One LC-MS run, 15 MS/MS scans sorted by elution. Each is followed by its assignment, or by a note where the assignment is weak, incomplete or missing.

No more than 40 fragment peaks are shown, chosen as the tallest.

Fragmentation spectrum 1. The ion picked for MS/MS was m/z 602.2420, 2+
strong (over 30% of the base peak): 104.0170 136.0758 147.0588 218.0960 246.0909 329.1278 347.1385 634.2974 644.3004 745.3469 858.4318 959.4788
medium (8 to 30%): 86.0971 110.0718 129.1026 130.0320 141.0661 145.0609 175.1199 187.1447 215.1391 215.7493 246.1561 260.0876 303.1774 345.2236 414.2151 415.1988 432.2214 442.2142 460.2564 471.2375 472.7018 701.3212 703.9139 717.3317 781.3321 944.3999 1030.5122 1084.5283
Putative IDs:
#1 SGDYM[Oxidation]C[Propionamide]DVAR - good, 90%
Error: -0.1 ppm
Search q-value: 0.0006
Precursor neutral mass: 1202.469 Da
Peak annotations:
m/z 136.0758: Imm-Y
m/z 145.0609: b2
m/z 175.1199: y1
m/z 246.1561: y2
m/z 260.0876: b3
m/z 345.2236: y3
m/z 460.2564: y4
m/z 472.7018: y7++
m/z 634.2974: y5
m/z 717.3317: y6-CH4SO
m/z 781.3321: y6
m/z 944.3999: y7

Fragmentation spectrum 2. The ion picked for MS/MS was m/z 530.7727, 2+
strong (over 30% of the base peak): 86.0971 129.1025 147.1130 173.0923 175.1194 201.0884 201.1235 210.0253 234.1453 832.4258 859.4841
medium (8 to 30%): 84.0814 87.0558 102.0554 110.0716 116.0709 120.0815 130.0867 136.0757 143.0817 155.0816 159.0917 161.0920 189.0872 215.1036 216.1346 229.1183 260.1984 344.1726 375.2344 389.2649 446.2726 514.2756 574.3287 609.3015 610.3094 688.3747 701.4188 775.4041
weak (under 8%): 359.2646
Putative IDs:
#1 N[Deamidated]LGSNQATVR - firm, 98%
Error: -0.0 ppm
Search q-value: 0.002
Precursor neutral mass: 1059.531 Da
Peak annotations:
m/z 86.0971: Imm-L/I
m/z 87.0558: Imm-N
m/z 175.1194: y1
m/z 201.1235: a2
m/z 229.1183: b2
m/z 375.2344: y3
m/z 446.2726: y4
m/z 574.3287: y5
m/z 688.3747: y6
m/z 775.4041: y7
m/z 832.4258: y8

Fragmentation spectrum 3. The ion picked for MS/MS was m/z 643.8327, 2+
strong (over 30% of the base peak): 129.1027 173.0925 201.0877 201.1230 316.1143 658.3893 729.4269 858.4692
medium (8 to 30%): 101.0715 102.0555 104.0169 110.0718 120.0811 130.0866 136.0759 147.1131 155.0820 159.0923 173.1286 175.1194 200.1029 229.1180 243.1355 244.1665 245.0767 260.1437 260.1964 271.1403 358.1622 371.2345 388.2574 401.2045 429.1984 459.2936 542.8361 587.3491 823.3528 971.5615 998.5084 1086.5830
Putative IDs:
#1 AEN[Deamidated]LEAAQAQLK - firm, 99%
Error: -0.4 ppm
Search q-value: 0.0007
Precursor neutral mass: 1285.651 Da
Peak annotations:
m/z 101.0715: Imm-Q
m/z 102.0555: Imm-E
m/z 129.1027: y1-H2O
m/z 130.0866: y1-NH3
m/z 147.1131: y1
m/z 173.0925: a2
m/z 200.1029: int AQ
m/z 201.0877: b2
m/z 201.1230: int N[Deamidated]L-CO
m/z 229.1180: int N[Deamidated]L
m/z 243.1355: int LE
m/z 245.0767: int EN[Deamidated]
m/z 260.1964: y2
m/z 271.1403: int AAQ
m/z 316.1143: b3
m/z 358.1622: int EN[Deamidated]L
m/z 388.2574: y3
m/z 401.2045: a4
m/z 429.1984: b4
m/z 459.2936: y4
m/z 587.3491: y5
m/z 658.3893: y6
m/z 729.4269: y7
m/z 858.4692: y8
m/z 971.5615: y9
m/z 1086.5830: y10

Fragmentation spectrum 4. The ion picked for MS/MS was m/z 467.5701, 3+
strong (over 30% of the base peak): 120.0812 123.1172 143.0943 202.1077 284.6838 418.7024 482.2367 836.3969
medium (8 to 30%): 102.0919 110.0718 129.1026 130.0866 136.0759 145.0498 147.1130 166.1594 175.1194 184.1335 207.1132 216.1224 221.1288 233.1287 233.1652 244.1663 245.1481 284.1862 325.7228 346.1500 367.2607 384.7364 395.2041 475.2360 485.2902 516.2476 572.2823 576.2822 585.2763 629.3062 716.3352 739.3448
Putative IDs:
#1 KGPW[Oxidation]SLSFSYGR - tentative, 60%
#2 KGP[Oxidation]WSLSFSYGR - speculative, 15%
#3 other - speculative, 25%
Positional isomers that this scan does not fully resolve.
Precursor neutral mass: 1399.688 Da
Peak annotations for the first candidate:
m/z 120.0812: Imm-F
m/z 136.0759: Imm-Y
m/z 175.1194: y1
m/z 395.2041: y3
m/z 482.2367: y4
m/z 572.2823: b5
m/z 576.2822: b10-H2O++
m/z 629.3062: y5
m/z 716.3352: y6

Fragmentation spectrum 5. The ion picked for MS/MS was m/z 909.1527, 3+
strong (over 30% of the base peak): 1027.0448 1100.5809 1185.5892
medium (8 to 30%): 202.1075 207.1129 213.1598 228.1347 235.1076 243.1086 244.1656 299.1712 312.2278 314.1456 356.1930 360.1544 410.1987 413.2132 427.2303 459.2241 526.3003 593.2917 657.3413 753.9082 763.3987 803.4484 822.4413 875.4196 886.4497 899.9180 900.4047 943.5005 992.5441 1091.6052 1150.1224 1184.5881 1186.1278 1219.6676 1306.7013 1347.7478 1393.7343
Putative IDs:
#1 INQAVFPALQGGPHEHQ[Deamidated]IAGVATQLK - speculative, 35%
#2 INQAVFPALQGGPHEHQIAGVATQ[Deamidated]LK - speculative, 20%
#3 INQAVFPALQ[Deamidated]GGPHEHQIAGVATQLK - speculative, 10%
#4 other - speculative, 35%
Positional isomers that this scan does not fully resolve.
Precursor neutral mass: 2724.436 Da
Peak annotations for the first candidate:
m/z 228.1347: b2
m/z 243.1086: int NQ
m/z 299.1712: int QAV
m/z 314.1456: int NQA
m/z 356.1930: b3
m/z 410.1987: b4-NH3
m/z 413.2132: int NQAV
m/z 427.2303: b4
m/z 526.3003: b5
m/z 886.4497: y17++
m/z 1027.0448: y20++
m/z 1100.5809: y21++
m/z 1150.1224: y22++

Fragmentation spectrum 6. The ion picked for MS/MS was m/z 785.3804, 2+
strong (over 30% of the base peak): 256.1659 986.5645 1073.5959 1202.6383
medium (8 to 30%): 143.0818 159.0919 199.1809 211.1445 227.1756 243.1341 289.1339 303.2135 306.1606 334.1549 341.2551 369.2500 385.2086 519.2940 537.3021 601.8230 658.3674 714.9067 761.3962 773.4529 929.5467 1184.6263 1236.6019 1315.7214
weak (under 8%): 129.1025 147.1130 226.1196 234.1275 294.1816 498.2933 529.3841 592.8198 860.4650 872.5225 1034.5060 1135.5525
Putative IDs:
#1 WFTTC[Propionamide]VNQPQFK - good, 90%
Error: +1.1 ppm
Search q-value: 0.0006
Precursor neutral mass: 1568.746 Da
Peak annotations:
m/z 129.1025: y1-H2O
m/z 147.1130: y1
m/z 159.0919: Imm-W
m/z 294.1816: y2
m/z 306.1606: a2
m/z 334.1549: b2
m/z 519.2940: y4
m/z 761.3962: y6
m/z 860.4650: y7
m/z 1034.5060: y8
m/z 1135.5525: y9
m/z 1236.6019: y10

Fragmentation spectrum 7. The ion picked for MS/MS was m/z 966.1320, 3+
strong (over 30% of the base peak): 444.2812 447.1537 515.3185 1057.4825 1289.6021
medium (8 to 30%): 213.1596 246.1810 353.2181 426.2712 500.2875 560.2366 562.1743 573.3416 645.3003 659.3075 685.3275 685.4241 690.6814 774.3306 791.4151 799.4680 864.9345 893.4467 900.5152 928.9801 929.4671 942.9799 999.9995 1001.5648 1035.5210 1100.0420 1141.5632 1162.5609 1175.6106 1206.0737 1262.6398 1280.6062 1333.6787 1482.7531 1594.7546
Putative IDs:
#1 VDTGLSPLP[Oxidation]GGHEVETWC[Carbamidomethyl]SGLDGLVER - speculative, 30%
#2 VDTGLSPLPGGHEVETW[Oxidation]C[Carbamidomethyl]SGLDGLVER - speculative, 5%
#3 other - fair, 65%
Positional isomers that this scan does not fully resolve.
Precursor neutral mass: 2895.374 Da
Peak annotations for the first candidate:
m/z 573.3416: y5
m/z 1057.4825: y19++
m/z 1162.5609: y21++
m/z 1206.0737: y22++

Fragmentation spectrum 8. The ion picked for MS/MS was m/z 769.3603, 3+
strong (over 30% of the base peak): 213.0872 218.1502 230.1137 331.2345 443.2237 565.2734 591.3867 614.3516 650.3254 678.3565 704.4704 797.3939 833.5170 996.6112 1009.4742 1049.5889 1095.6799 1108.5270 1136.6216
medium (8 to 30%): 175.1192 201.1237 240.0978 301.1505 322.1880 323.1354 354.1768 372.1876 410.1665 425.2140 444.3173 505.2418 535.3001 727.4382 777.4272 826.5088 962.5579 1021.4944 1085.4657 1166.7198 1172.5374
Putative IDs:
#1 [Formyl]-PNTSFSNHTALSDEVLNEFR - tentative, 40%
#2 other - tentative, 60%
Precursor neutral mass: 2305.059 Da
Peak annotations:
m/z 175.1192: y1
m/z 240.0978: b2
m/z 322.1880: y2
m/z 323.1354: b3-H2O
m/z 410.1665: b4-H2O
m/z 565.2734: y4
m/z 678.3565: y5
m/z 777.4272: y6
m/z 1021.4944: y8
m/z 1085.4657: b10
m/z 1108.5270: y9

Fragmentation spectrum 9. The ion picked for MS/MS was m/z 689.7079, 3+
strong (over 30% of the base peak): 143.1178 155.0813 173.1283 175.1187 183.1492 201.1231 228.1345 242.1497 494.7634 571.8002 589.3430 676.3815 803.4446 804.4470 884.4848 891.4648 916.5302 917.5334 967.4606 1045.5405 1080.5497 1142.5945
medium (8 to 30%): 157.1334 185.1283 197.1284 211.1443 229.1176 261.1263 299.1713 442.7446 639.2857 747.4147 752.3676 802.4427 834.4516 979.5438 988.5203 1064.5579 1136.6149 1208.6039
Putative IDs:
#1 LALSGC[Propionamide]PIVPGPGSASPFGLR - fair, 65%
#2 other - speculative, 35%
Precursor neutral mass: 2066.102 Da
Peak annotations:
m/z 157.1334: a2
m/z 175.1187: y1
m/z 185.1283: b2
m/z 494.7634: y10++
m/z 571.8002: y12++
m/z 589.3430: y5
m/z 676.3815: y6
m/z 747.4147: y7
m/z 834.4516: y8
m/z 891.4648: y9
m/z 988.5203: y10
m/z 1045.5405: y11
m/z 1142.5945: y12

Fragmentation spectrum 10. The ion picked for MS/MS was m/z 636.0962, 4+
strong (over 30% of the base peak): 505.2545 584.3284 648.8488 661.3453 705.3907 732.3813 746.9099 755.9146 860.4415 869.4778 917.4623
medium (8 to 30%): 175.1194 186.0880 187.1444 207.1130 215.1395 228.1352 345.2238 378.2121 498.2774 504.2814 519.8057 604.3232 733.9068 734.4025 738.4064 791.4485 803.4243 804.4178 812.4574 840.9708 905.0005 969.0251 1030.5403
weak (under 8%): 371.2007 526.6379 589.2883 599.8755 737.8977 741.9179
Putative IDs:
#1 RVDRLDALVEELTLGGAAGVC[Carbamidomethyl]AVR at M+1 - firm, 99%
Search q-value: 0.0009
Precursor neutral mass: 2540.356 Da (M+1 peak)
Peak annotations:
m/z 175.1194: y1
m/z 186.0880: int GGA
m/z 187.1444: int LT-CO
m/z 215.1395: int LT
m/z 228.1352: int LGG
m/z 345.2238: y3
m/z 371.2007: b3
m/z 378.2121: b6++
m/z 504.2814: b13+++
m/z 505.2545: y4
m/z 519.8057: b9++
m/z 584.3284: b10++
m/z 604.3232: y5
m/z 648.8488: b11++
m/z 661.3453: y6
m/z 705.3907: b12++
m/z 732.3813: y7
m/z 746.9099: b13-H2O++
m/z 755.9146: b13++
m/z 803.4243: y8
m/z 812.4574: b14++
m/z 840.9708: b15++
m/z 860.4415: y9
m/z 869.4778: b16++
m/z 905.0005: b17++
m/z 917.4623: y10
m/z 969.0251: b19++
m/z 1030.5403: y11

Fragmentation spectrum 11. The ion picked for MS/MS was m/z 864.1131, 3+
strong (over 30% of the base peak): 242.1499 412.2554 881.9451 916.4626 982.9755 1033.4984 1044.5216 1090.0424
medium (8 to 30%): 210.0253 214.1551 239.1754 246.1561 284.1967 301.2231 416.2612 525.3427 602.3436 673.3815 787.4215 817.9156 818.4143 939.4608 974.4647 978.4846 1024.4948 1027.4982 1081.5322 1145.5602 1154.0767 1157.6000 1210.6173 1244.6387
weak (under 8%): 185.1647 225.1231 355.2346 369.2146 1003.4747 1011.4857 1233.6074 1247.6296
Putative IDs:
#1 AVLQITSDGAPSALSIQENAWGLAR with a sodium ion in place of a proton (+21.982 Da) (unlocalised) - good, 90%
Precursor neutral mass: 2589.317 Da
Peak annotations:
m/z 214.1551: int LQ-CO
m/z 242.1499: int LQ
m/z 246.1561: y2
m/z 284.1967: b3
m/z 355.2346: int LQI
m/z 369.2146: int PSAL
m/z 412.2554: b4
m/z 416.2612: y4
m/z 525.3427: b5
m/z 602.3436: y5
m/z 673.3815: y6
m/z 787.4215: y7
m/z 916.4626: y8
m/z 939.4608: y18++
m/z 974.4647: y19-NH3++
m/z 978.4846: b10
m/z 982.9755: y19++
m/z 1024.4948: y20-H2O++
m/z 1027.4982: y9-NH3
m/z 1033.4984: y20++
m/z 1044.5216: y9
m/z 1081.5322: y21-NH3++
m/z 1090.0424: y21++
m/z 1154.0767: y22++
m/z 1157.6000: y10
m/z 1210.6173: y23++
m/z 1233.6074: b13
m/z 1244.6387: y11

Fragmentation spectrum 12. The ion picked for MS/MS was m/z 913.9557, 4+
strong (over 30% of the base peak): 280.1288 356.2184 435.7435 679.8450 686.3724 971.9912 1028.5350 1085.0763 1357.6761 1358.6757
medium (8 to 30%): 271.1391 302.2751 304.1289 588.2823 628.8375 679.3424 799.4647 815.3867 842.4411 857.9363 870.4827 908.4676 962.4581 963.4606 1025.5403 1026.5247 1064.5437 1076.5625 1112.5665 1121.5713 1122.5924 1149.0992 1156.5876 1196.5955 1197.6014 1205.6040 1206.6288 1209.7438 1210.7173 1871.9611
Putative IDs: unassigned
Precursor neutral mass: 3651.794 Da

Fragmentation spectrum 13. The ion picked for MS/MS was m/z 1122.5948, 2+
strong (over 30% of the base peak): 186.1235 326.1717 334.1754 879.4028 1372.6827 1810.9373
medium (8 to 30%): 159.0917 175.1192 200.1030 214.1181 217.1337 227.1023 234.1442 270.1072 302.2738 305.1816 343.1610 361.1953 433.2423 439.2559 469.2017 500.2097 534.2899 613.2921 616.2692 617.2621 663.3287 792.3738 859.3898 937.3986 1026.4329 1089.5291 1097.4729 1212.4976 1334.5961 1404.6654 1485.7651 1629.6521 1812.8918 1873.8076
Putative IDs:
#1 GLYVPEVLPSVSAQELAEWR at M+1 - good, 90%
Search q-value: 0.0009
Precursor neutral mass: 2243.175 Da (M+1 peak)
Peak annotations:
m/z 159.0917: Imm-W
m/z 175.1192: y1
m/z 326.1717: int VPE
m/z 334.1754: b3
m/z 361.1953: y2
m/z 433.2423: b4
m/z 439.2559: int PEVL
m/z 1089.5291: y9
m/z 1372.6827: y12
m/z 1485.7651: y13
m/z 1810.9373: y16

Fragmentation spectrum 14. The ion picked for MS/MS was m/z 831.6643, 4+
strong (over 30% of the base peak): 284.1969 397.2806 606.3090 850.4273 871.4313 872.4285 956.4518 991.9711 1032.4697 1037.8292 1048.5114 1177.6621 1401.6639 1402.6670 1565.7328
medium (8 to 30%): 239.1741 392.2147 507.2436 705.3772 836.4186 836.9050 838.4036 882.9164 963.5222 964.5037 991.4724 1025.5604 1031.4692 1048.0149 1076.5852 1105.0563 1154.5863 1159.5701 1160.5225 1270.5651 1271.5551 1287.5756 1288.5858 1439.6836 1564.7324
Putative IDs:
#1 VINDN[Deamidated]FGIKEALMTTVHAMTATQMVVDGTSK - speculative, 35%
#2 VIN[Deamidated]DNFGIKEALMTTVHAMTATQMVVDGTSK - speculative, 35%
#3 other - speculative, 30%
Positional isomers that this scan does not fully resolve.
Precursor neutral mass: 3322.628 Da
Peak annotations for the first candidate:
m/z 392.2147: y4
m/z 507.2436: y5
m/z 606.3090: y6
m/z 705.3772: y7
m/z 836.4186: y8
m/z 838.4036: y16++
m/z 1037.8292: y29+++
m/z 1439.6836: y14

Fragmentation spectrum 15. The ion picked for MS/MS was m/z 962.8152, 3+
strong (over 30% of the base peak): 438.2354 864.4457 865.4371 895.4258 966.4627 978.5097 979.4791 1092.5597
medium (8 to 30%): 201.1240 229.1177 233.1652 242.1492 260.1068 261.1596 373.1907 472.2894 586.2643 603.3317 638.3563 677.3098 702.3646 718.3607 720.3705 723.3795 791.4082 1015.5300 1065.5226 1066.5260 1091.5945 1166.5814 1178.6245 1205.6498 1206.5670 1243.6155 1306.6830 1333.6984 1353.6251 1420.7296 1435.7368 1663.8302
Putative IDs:
#1 QMLFTVAN[Deamidated]GDQFLSGAILDPETVYQK - good, 85%
#2 QMLFTVANGDQ[Deamidated]FLSGAILDPETVYQK - speculative, 10%
Positional isomers that this scan does not fully resolve.
Error: +2.8 ppm
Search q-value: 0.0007
Precursor neutral mass: 2885.424 Da
Peak annotations for the first candidate:
m/z 201.1240: int TV
m/z 229.1177: int LD
m/z 233.1652: int LF-CO
m/z 242.1492: int GAI
m/z 260.1068: b2
m/z 261.1596: int LF
m/z 373.1907: b3
m/z 438.2354: y3
m/z 603.3317: y10++
m/z 638.3563: y5
m/z 702.3646: b6-H2O
m/z 720.3705: b6
m/z 791.4082: b7
m/z 864.4457: y7
m/z 979.4791: y8
m/z 1092.5597: y9
m/z 1205.6498: y10
m/z 1206.5670: b11
m/z 1333.6984: y12
m/z 1353.6251: b12
m/z 1420.7296: y13
m/z 1663.8302: y15-NH3

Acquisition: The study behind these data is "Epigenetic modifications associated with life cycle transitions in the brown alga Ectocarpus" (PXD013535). The sample derives from Ectocarpus siliculosus. Sample conditions: strain: Ec32; material: histones from isolated nuclei; extract: acid-extracted histones, SDS-PAGE gel band, protease digest. The protease used was trypsin. Acquisition: HCD on Q Exactive HF-X.